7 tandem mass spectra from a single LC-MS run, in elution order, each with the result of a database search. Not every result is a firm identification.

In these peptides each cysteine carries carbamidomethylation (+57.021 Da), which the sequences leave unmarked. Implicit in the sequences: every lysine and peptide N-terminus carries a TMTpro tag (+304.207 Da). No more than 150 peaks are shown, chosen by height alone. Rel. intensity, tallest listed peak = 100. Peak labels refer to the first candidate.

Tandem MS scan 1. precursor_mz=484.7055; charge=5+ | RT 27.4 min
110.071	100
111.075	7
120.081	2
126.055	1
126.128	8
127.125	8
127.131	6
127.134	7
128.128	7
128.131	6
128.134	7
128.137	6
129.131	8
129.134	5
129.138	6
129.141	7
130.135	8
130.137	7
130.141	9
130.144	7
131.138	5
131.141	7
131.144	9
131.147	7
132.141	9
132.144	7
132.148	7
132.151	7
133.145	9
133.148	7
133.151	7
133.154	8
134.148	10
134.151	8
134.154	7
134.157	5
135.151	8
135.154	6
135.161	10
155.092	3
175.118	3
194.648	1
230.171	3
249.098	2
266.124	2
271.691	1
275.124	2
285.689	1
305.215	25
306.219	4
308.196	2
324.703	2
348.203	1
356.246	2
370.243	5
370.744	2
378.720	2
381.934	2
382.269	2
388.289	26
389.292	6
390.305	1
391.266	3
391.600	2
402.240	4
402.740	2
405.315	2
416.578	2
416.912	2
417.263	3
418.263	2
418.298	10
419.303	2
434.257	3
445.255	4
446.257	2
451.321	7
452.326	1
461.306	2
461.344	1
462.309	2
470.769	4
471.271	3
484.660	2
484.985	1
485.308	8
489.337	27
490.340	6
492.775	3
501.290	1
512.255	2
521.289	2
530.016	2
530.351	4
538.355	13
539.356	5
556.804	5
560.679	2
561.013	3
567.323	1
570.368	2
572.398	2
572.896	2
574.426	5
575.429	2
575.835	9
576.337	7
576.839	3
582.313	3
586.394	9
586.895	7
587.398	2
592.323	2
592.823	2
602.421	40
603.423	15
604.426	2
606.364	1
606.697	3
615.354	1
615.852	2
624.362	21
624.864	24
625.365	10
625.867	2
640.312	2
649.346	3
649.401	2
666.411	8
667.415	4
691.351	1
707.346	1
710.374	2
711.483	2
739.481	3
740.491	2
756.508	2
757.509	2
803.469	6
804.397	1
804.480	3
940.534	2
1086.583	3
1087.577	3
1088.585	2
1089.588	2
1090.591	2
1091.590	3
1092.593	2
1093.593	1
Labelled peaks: 451.321 (y(1)), 538.355 (y(2)), 666.411 (y(3)), 803.469 (y(4)), 402.240 (y(4)^2+), 940.534 (y(5)), 470.769 (y(5)^2+), 575.835 (y(7)^2+), 624.362 (y(8)^2+), 416.578 (y(8)^3+), 560.679 (y(9)^3+), 606.364 (y(10)^3+), 418.298 (b(1)), 489.337 (b(2)), 602.421 (b(3)), 739.481 (b(4)), 370.243 (b(4)^2+), 586.394 (b(5)^2+), 391.266 (b(5)^3+), 324.703 (y(3)-H2O^2+), 567.323 (y(7)-NH3^2+), 615.354 (y(8)-H2O^2+), 615.852 (y(8)-NH3^2+), 390.305 (a(1)), 461.344 (a(2)), 574.426 (a(3)), 711.483 (a(4)), 266.124 (internal HQ), 275.124 (internal HH), 308.196 (internal PPL), 348.203 (internal PLH), 445.255 (internal PPLH), 570.368 (internal HK), 582.313 (internal PPLHH), 710.374 (internal PPLHHQ), 110.071 (imm(H)), 305.215 (cleaved tag), 126.128 (reporter ion), 127.125 (reporter ion), 127.131 (reporter ion), 127.134 (reporter ion), 128.128 (reporter ion), 128.131 (reporter ion), 128.134 (reporter ion), 128.137 (reporter ion), 129.131 (reporter ion), 129.134 (reporter ion), 129.138 (reporter ion), 129.141 (reporter ion), 130.135 (reporter ion), 130.137 (reporter ion), 130.141 (reporter ion), 130.144 (reporter ion), 131.138 (reporter ion), 131.141 (reporter ion), 131.144 (reporter ion), 131.147 (reporter ion), 132.141 (reporter ion), 132.144 (reporter ion), 132.148 (reporter ion), 132.151 (reporter ion), 133.145 (reporter ion), 133.148 (reporter ion), 133.151 (reporter ion), 133.154 (reporter ion), 134.148 (reporter ion), 134.151 (reporter ion), 134.154 (reporter ion), 134.157 (reporter ion), 135.151 (reporter ion), 135.154 (reporter ion), 135.161 (reporter ion), 111.075 (imm(H) iso1), 306.219 (cleaved tag iso1), 370.744 (b(4)^2+ iso1), 391.600 (b(5)^3+ iso1), 402.740 (y(4)^2+ iso1), 416.912 (y(8)^3+ iso1), 419.303 (b(1) iso1), 446.257 (internal PPLH iso1), 452.326 (y(1) iso1), 471.271 (y(5)^2+ iso1), 490.340 (b(2) iso1), 539.356 (y(2) iso1), 561.013 (y(9)^3+ iso1), 575.429 (a(3) iso1), 576.337 (y(7)^2+ iso1), 576.839 (y(7)^2+ iso2), 586.895 (b(5)^2+ iso1), 587.398 (b(5)^2+ iso2), 603.423 (b(3) iso1), 604.426 (b(3) iso2), 606.697 (y(10)^3+ iso1), 624.864 (y(8)^2+ iso1), 625.365 (y(8)^2+ iso2), 625.867 (y(8)^2+ iso3), 667.415 (y(3) iso1), 740.491 (b(4) iso1)
Peptide: LALHKPPLHHQSK with an M+1 precursor
Reliability: very strong, 99%
Elemental formula: C93[13C]21H187N25[15N]6O25
Monoisotopic mass: 2417.4841 Da
Share of listed intensity explained: 83%
Organism: Homo sapiens

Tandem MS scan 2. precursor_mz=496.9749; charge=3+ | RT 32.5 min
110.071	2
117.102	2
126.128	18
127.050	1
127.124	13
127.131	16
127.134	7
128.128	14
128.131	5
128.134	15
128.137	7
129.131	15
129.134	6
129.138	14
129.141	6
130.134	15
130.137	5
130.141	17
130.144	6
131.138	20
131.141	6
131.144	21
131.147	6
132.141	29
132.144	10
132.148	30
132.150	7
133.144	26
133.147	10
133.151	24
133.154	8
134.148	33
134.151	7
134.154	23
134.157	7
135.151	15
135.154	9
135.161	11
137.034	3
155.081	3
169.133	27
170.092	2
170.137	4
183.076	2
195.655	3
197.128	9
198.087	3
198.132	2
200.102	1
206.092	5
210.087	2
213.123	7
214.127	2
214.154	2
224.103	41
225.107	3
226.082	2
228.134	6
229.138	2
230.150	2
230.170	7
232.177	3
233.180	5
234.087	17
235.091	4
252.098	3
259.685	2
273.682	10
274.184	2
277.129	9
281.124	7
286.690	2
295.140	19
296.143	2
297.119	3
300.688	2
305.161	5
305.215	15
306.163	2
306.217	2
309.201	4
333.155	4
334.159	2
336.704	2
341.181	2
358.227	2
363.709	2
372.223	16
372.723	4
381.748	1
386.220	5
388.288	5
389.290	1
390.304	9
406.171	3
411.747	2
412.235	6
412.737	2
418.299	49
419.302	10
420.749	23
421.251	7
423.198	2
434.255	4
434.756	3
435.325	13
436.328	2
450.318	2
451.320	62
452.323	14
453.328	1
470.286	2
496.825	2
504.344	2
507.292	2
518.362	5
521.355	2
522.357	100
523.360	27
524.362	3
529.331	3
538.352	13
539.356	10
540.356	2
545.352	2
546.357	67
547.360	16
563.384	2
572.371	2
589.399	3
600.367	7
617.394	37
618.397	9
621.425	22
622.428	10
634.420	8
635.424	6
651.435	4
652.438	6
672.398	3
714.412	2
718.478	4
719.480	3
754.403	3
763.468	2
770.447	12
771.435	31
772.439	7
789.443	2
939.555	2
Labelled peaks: 451.320 (y(1)), 522.357 (y(2)), 621.425 (y(3)), 718.478 (y(4)), 418.299 (b(1)), 546.357 (b(2)), 617.394 (b(3)), 714.412 (b(4)), 771.435 (b(5)), 504.344 (y(2)-H2O), 529.331 (b(2)-NH3), 600.367 (b(3)-NH3), 754.403 (b(5)-NH3), 390.304 (a(1)), 518.362 (a(2)), 589.399 (a(3)), 155.081 (internal GP), 169.133 (internal PV-CO), 197.128 (internal PV), 200.102 (internal QA), 226.082 (internal AN(-17.03)G), 252.098 (internal N(-17.03)GP), 297.119 (internal QAN(-17.03)), 305.215 (cleaved tag), 126.128 (reporter ion), 127.124 (reporter ion), 127.131 (reporter ion), 127.134 (reporter ion), 128.128 (reporter ion), 128.131 (reporter ion), 128.134 (reporter ion), 128.137 (reporter ion), 129.131 (reporter ion), 129.134 (reporter ion), 129.138 (reporter ion), 129.141 (reporter ion), 130.134 (reporter ion), 130.137 (reporter ion), 130.141 (reporter ion), 130.144 (reporter ion), 131.138 (reporter ion), 131.141 (reporter ion), 131.144 (reporter ion), 131.147 (reporter ion), 132.141 (reporter ion), 132.144 (reporter ion), 132.148 (reporter ion), 132.150 (reporter ion), 133.144 (reporter ion), 133.147 (reporter ion), 133.151 (reporter ion), 133.154 (reporter ion), 134.148 (reporter ion), 134.151 (reporter ion), 134.154 (reporter ion), 134.157 (reporter ion), 135.151 (reporter ion), 135.154 (reporter ion), 135.161 (reporter ion), 170.137 (internal PV-CO iso1), 198.132 (internal PV iso1), 306.217 (cleaved tag iso1), 419.302 (b(1) iso1), 452.323 (y(1) iso1), 453.328 (y(1) iso2), 523.360 (y(2) iso1), 524.362 (y(2) iso2), 547.360 (b(2) iso1), 618.397 (b(3) iso1), 622.428 (y(3) iso1), 719.480 (y(4) iso1), 772.439 (b(5) iso1)
Peptide: LQAN(-17.03)GPVAK
Reliability: moderate, 75%
Competing matches: other (very weak, 25%)

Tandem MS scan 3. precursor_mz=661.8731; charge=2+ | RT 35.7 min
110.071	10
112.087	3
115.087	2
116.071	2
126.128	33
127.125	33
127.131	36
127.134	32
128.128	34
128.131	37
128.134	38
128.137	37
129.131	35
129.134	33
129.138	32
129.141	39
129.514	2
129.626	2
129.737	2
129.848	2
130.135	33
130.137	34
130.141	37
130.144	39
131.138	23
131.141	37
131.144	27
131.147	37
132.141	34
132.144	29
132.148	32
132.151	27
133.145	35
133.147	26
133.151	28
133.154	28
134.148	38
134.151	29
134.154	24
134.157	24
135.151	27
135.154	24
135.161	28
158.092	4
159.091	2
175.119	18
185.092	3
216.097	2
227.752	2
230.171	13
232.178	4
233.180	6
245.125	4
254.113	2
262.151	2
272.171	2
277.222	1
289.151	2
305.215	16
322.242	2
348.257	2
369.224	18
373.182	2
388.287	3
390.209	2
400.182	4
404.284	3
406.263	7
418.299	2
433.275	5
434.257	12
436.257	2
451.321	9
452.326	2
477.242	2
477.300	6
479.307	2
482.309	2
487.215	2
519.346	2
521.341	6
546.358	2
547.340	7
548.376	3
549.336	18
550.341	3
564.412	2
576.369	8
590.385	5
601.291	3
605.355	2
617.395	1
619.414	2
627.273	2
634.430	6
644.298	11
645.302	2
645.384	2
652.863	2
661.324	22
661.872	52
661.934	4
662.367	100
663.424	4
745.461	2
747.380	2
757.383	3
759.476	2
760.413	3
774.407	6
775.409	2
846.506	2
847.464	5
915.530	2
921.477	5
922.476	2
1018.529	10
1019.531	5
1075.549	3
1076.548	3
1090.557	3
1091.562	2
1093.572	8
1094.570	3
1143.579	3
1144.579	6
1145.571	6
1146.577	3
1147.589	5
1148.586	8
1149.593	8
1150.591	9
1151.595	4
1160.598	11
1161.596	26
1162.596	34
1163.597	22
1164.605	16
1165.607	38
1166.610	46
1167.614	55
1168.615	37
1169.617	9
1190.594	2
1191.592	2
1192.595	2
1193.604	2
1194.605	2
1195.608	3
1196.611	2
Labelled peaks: 175.119 (y(1)), 262.151 (y(2)), 390.209 (y(3)), 477.242 (y(4)), 774.407 (y(7)), 921.477 (y(8)), 549.336 (b(2)), 759.476 (b(4)), 846.506 (b(5)), 158.092 (y(1)-NH3), 245.125 (y(2)-NH3), 373.182 (y(3)-NH3), 644.298 (y(6)-NH3), 757.383 (y(7)-NH3), 915.530 (b(6)-H2O), 521.341 (a(2)), 634.430 (a(3)), 652.863 (precursor-H2O^2+), 661.872 (precursor^2+), 112.087 (imm(R-NH3)), 305.215 (cleaved tag), 126.128 (reporter ion), 127.125 (reporter ion), 127.131 (reporter ion), 127.134 (reporter ion), 128.128 (reporter ion), 128.131 (reporter ion), 128.134 (reporter ion), 128.137 (reporter ion), 129.131 (reporter ion), 129.134 (reporter ion), 129.138 (reporter ion), 129.141 (reporter ion), 130.135 (reporter ion), 130.137 (reporter ion), 130.141 (reporter ion), 130.144 (reporter ion), 131.138 (reporter ion), 131.141 (reporter ion), 131.144 (reporter ion), 131.147 (reporter ion), 132.141 (reporter ion), 132.144 (reporter ion), 132.148 (reporter ion), 132.151 (reporter ion), 133.145 (reporter ion), 133.147 (reporter ion), 133.151 (reporter ion), 133.154 (reporter ion), 134.148 (reporter ion), 134.151 (reporter ion), 134.154 (reporter ion), 134.157 (reporter ion), 135.151 (reporter ion), 135.154 (reporter ion), 135.161 (reporter ion), 550.341 (b(2) iso1), 645.302 (y(6)-NH3 iso1), 775.409 (y(7) iso1), 922.476 (y(8) iso1)
Peptide: PFLPSSQSR
Reliability: very strong, 99%
Elemental formula: C53[13C]7H96N14[15N]2O17
Monoisotopic mass: 1321.7315 Da
Share of listed intensity explained: 64%
Organism: Homo sapiens

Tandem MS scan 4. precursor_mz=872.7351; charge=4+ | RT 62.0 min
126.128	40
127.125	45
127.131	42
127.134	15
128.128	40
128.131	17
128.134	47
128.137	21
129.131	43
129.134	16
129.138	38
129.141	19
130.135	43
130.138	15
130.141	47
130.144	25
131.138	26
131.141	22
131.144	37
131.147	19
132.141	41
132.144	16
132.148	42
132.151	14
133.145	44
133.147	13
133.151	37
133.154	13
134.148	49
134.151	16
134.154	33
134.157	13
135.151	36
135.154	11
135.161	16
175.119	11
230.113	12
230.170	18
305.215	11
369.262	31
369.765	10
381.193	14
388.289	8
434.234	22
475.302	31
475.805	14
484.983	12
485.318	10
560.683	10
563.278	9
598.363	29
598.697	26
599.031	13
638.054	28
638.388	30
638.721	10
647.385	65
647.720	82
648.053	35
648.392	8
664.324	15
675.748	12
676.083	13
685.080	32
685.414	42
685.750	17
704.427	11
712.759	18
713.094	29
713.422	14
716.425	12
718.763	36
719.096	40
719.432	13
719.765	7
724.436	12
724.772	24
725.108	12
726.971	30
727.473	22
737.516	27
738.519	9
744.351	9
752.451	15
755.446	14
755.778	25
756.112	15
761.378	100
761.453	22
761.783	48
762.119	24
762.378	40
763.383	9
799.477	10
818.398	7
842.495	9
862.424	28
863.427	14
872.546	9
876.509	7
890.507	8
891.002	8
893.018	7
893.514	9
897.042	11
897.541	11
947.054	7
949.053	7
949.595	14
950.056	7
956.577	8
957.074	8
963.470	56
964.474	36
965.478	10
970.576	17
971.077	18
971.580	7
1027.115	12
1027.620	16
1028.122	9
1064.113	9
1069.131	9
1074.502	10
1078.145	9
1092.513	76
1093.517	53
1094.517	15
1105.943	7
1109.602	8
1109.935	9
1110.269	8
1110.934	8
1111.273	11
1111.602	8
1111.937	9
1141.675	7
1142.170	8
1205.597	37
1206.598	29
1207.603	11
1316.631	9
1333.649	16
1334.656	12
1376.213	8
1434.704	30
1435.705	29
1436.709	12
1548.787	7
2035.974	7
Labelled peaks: 175.119 (y(1)), 434.234 (y(4)), 563.278 (y(5)), 664.324 (y(6)), 761.378 (y(7)), 381.193 (y(7)^2+), 862.424 (y(8)), 963.470 (y(9)), 1092.513 (y(10)), 1205.597 (y(11)), 1333.649 (y(12)), 1434.704 (y(13)), 737.516 (b(1)), 369.262 (b(1)^2+), 949.595 (b(3)), 475.302 (b(3)^2+), 726.971 (b(5)^2+), 484.983 (b(5)^3+), 897.042 (b(8)^2+), 598.363 (b(8)^3+), 970.576 (b(9)^2+), 647.385 (b(9)^3+), 1027.115 (b(10)^2+), 685.080 (b(10)^3+), 718.763 (b(11)^3+), 1141.675 (b(12)^2+), 761.453 (b(12)^3+), 744.351 (y(7)-NH3), 1074.502 (y(10)-H2O), 1316.631 (y(12)-NH3), 1069.131 (b(11)-NH3^2+), 230.113 (internal TQ), 716.425 (internal PDAK), 305.215 (cleaved tag), 126.128 (reporter ion), 127.125 (reporter ion), 127.131 (reporter ion), 127.134 (reporter ion), 128.128 (reporter ion), 128.131 (reporter ion), 128.134 (reporter ion), 128.137 (reporter ion), 129.131 (reporter ion), 129.134 (reporter ion), 129.138 (reporter ion), 129.141 (reporter ion), 130.135 (reporter ion), 130.138 (reporter ion), 130.141 (reporter ion), 130.144 (reporter ion), 131.138 (reporter ion), 131.141 (reporter ion), 131.144 (reporter ion), 131.147 (reporter ion), 132.141 (reporter ion), 132.144 (reporter ion), 132.148 (reporter ion), 132.151 (reporter ion), 133.145 (reporter ion), 133.147 (reporter ion), 133.151 (reporter ion), 133.154 (reporter ion), 134.148 (reporter ion), 134.151 (reporter ion), 134.154 (reporter ion), 134.157 (reporter ion), 135.151 (reporter ion), 135.154 (reporter ion), 135.161 (reporter ion), 369.765 (b(1)^2+ iso1), 475.805 (b(3)^2+ iso1), 485.318 (b(5)^3+ iso1), 598.697 (b(8)^3+ iso1), 599.031 (b(8)^3+ iso2), 647.720 (b(9)^3+ iso1), 648.053 (b(9)^3+ iso2), 648.392 (b(9)^3+ iso3), 685.414 (b(10)^3+ iso1), 685.750 (b(10)^3+ iso2), 719.096 (b(11)^3+ iso1), 719.432 (b(11)^3+ iso2), 719.765 (b(11)^3+ iso3), 727.473 (b(5)^2+ iso1), 738.519 (b(1) iso1), 761.783 (b(12)^3+ iso1), 762.119 (b(12)^3+ iso2), 863.427 (y(8) iso1), 897.541 (b(8)^2+ iso1), 964.474 (y(9) iso1), 965.478 (y(9) iso2), 971.077 (b(9)^2+ iso1), 971.580 (b(9)^2+ iso2), 1027.620 (b(10)^2+ iso1), 1028.122 (b(10)^2+ iso2), 1093.517 (y(10) iso1), 1094.517 (y(10) iso2), 1142.170 (b(12)^2+ iso1), 1206.598 (y(11) iso1), 1207.603 (y(11) iso2), 1334.656 (y(12) iso1), 1435.705 (y(13) iso1), 1436.709 (y(13) iso2)
Peptide: KPDAKPENFITQIETTPTETASR with an M+1 precursor
Reliability: strong, 90%
Elemental formula: C135[13C]21H255N33[15N]6O49
Monoisotopic mass: 3485.9187 Da
Share of listed intensity explained: 81%
Organism: Homo sapiens

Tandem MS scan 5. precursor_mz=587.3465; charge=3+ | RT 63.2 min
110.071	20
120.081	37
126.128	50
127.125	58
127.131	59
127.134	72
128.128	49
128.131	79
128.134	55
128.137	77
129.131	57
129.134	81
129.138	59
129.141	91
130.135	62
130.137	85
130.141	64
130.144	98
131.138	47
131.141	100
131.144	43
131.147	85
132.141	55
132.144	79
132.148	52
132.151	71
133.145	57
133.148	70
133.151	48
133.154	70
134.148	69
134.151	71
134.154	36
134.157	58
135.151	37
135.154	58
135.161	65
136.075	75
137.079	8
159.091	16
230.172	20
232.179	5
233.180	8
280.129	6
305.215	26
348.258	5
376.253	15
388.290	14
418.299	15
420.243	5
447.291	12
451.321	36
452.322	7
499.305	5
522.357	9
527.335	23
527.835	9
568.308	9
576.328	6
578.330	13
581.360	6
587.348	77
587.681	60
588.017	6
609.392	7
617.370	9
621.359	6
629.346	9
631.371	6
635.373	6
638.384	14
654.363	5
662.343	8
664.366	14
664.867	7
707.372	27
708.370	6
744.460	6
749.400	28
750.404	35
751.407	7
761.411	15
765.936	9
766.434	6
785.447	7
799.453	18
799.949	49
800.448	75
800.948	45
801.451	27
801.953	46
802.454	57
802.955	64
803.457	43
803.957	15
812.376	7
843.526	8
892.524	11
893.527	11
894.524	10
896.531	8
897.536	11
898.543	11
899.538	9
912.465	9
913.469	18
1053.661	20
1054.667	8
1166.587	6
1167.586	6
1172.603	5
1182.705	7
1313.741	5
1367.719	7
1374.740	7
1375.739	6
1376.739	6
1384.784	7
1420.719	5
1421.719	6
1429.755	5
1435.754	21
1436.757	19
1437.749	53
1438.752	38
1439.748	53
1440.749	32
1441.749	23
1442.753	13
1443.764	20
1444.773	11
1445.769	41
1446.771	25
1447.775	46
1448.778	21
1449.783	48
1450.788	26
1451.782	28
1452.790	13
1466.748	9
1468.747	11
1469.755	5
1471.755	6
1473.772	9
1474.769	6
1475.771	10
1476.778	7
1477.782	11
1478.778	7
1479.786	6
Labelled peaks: no assignments
Peptide: no reliable match

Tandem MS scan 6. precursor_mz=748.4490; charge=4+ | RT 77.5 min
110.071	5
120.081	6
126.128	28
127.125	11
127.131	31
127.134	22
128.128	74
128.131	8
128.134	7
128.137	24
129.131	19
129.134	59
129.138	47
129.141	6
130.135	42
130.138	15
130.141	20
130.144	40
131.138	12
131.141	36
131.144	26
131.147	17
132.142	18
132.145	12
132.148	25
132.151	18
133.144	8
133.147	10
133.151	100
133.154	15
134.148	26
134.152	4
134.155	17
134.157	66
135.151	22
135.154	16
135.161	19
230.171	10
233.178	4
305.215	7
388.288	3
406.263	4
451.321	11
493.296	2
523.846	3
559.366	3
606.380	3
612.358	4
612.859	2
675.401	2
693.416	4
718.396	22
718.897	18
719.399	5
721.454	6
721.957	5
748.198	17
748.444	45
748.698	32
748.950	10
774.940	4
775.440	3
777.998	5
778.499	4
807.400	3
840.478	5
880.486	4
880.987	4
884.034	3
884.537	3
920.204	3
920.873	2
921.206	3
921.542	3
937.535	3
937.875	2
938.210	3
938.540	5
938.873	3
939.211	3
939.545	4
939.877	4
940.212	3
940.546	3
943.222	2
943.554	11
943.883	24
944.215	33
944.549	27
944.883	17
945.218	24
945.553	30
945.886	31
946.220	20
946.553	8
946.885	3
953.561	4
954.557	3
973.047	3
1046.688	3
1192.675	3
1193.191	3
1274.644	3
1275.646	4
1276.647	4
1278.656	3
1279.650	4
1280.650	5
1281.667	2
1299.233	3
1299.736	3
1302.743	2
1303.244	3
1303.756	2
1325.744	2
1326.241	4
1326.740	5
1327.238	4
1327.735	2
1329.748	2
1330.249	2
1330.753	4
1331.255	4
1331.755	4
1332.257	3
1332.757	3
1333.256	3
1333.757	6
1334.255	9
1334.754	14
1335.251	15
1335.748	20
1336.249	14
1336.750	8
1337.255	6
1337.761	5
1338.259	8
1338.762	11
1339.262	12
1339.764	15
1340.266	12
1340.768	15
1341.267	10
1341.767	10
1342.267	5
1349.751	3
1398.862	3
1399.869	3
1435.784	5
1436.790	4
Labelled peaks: 451.321 (y(1)), 1046.688 (y(3)), 523.846 (y(3)^2+), 559.366 (y(4)^2+), 721.454 (y(7)^2+), 777.998 (y(8)^2+), 884.034 (y(10)^2+), 406.263 (b(1)), 493.296 (b(2)), 606.380 (b(3)), 693.416 (b(4)), 840.478 (b(5)), 953.561 (b(6)), 612.358 (b(8)^2+), 1435.784 (b(10)), 718.396 (b(10)^2+), 774.940 (b(11)^2+), 880.486 (b(13)^2+), 675.401 (b(4)-H2O), 748.198 (precursor^4+), 120.081 (imm(F)), 305.215 (cleaved tag), 126.128 (reporter ion), 127.125 (reporter ion), 127.131 (reporter ion), 127.134 (reporter ion), 128.128 (reporter ion), 128.131 (reporter ion), 128.134 (reporter ion), 128.137 (reporter ion), 129.131 (reporter ion), 129.134 (reporter ion), 129.138 (reporter ion), 129.141 (reporter ion), 130.135 (reporter ion), 130.138 (reporter ion), 130.141 (reporter ion), 130.144 (reporter ion), 131.138 (reporter ion), 131.141 (reporter ion), 131.144 (reporter ion), 131.147 (reporter ion), 132.142 (reporter ion), 132.145 (reporter ion), 132.148 (reporter ion), 132.151 (reporter ion), 133.144 (reporter ion), 133.147 (reporter ion), 133.151 (reporter ion), 133.154 (reporter ion), 134.148 (reporter ion), 134.152 (reporter ion), 134.155 (reporter ion), 134.157 (reporter ion), 135.151 (reporter ion), 135.154 (reporter ion), 135.161 (reporter ion), 612.859 (b(8)^2+ iso1), 718.897 (b(10)^2+ iso1), 719.399 (b(10)^2+ iso2), 721.957 (y(7)^2+ iso1), 748.444 (precursor^4+ iso1), 748.698 (precursor^4+ iso2), 748.950 (precursor^4+ iso3), 775.440 (b(11)^2+ iso1), 778.499 (y(8)^2+ iso1), 880.987 (b(13)^2+ iso1), 884.537 (y(10)^2+ iso1), 954.557 (b(6) iso1), 1436.790 (b(10) iso1)
Peptide: TSLSFLNRPDLPNLAYKK with an M+1 precursor
Reliability: very strong, 99%
Elemental formula: C119[13C]21H228N28[15N]6O36
Monoisotopic mass: 2988.7582 Da
Share of listed intensity explained: 67%
Organism: Homo sapiens

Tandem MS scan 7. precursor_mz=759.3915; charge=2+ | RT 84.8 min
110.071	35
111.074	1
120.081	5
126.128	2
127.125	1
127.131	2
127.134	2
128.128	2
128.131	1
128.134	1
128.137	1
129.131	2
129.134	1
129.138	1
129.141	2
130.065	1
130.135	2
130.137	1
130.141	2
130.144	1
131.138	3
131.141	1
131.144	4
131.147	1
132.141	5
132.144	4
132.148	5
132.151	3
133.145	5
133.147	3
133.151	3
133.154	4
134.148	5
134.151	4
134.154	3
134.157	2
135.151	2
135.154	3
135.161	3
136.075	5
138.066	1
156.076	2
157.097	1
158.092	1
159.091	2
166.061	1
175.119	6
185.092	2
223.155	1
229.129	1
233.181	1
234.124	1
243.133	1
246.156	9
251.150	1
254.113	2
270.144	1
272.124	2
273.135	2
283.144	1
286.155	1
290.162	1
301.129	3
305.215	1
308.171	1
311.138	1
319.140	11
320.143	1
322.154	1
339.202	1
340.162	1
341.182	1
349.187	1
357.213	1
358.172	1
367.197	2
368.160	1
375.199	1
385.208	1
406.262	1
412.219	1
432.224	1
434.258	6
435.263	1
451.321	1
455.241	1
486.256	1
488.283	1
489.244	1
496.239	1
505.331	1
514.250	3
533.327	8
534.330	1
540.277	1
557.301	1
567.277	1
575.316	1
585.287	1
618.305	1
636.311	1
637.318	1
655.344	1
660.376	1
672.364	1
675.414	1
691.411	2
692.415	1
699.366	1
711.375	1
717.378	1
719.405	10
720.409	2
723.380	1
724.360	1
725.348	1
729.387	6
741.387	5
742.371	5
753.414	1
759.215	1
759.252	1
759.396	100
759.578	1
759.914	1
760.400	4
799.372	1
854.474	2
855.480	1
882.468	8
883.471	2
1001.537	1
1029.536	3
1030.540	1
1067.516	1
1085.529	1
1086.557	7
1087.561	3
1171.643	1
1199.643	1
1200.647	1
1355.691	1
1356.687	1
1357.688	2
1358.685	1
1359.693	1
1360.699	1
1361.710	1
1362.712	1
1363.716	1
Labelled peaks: 319.140 (y(2)), 432.224 (y(3)), 489.244 (y(4)), 636.311 (y(5)), 799.372 (y(6)), 434.258 (b(1)), 533.327 (b(2)), 719.405 (b(3)), 882.468 (b(4)), 1029.536 (b(5)), 1086.557 (b(6)), 1199.643 (b(7)), 301.129 (y(2)-H2O), 406.262 (a(1)), 505.331 (a(2)), 691.411 (a(3)), 854.474 (a(4)), 1001.537 (a(5)), 1171.643 (a(7)), 223.155 (internal LH-CO), 251.150 (internal LH), 283.144 (internal YF-CO), 286.155 (internal VW), 308.171 (internal GLH), 311.138 (internal YF), 368.160 (internal YFG), 455.241 (internal FGLH), 110.071 (imm(H)), 120.081 (imm(F)), 136.075 (imm(Y)), 159.091 (imm(W)), 305.215 (cleaved tag), 126.128 (reporter ion), 127.125 (reporter ion), 127.131 (reporter ion), 127.134 (reporter ion), 128.128 (reporter ion), 128.131 (reporter ion), 128.134 (reporter ion), 128.137 (reporter ion), 129.131 (reporter ion), 129.134 (reporter ion), 129.138 (reporter ion), 129.141 (reporter ion), 130.135 (reporter ion), 130.137 (reporter ion), 130.141 (reporter ion), 130.144 (reporter ion), 131.138 (reporter ion), 131.141 (reporter ion), 131.144 (reporter ion), 131.147 (reporter ion), 132.141 (reporter ion), 132.144 (reporter ion), 132.148 (reporter ion), 132.151 (reporter ion), 133.145 (reporter ion), 133.147 (reporter ion), 133.151 (reporter ion), 133.154 (reporter ion), 134.148 (reporter ion), 134.151 (reporter ion), 134.154 (reporter ion), 134.157 (reporter ion), 135.151 (reporter ion), 135.154 (reporter ion), 135.161 (reporter ion), 111.074 (imm(H) iso1), 320.143 (y(2) iso1), 435.263 (b(1) iso1), 534.330 (b(2) iso1), 637.318 (y(5) iso1), 692.415 (a(3) iso1), 720.409 (b(3) iso1), 855.480 (a(4) iso1), 883.471 (b(4) iso1), 1030.540 (b(5) iso1), 1087.561 (b(6) iso1), 1200.647 (b(7) iso1)
Peptide: EVWYFGLHY
Reliability: very strong, 99%
Elemental formula: C70[13C]7H101N13[15N]2O17
Monoisotopic mass: 1516.7675 Da
Share of listed intensity explained: 55%
Organism: Homo sapiens
Specificity: one end was not made by the enzyme

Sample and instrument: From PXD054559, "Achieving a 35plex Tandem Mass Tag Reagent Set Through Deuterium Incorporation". Organism(s): Homo sapiens. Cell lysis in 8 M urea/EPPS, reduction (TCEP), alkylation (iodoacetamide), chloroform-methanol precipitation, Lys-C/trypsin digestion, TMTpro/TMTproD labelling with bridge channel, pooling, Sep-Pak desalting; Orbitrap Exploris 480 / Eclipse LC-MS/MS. The digestion used trypsin. Fragmentation: HCD.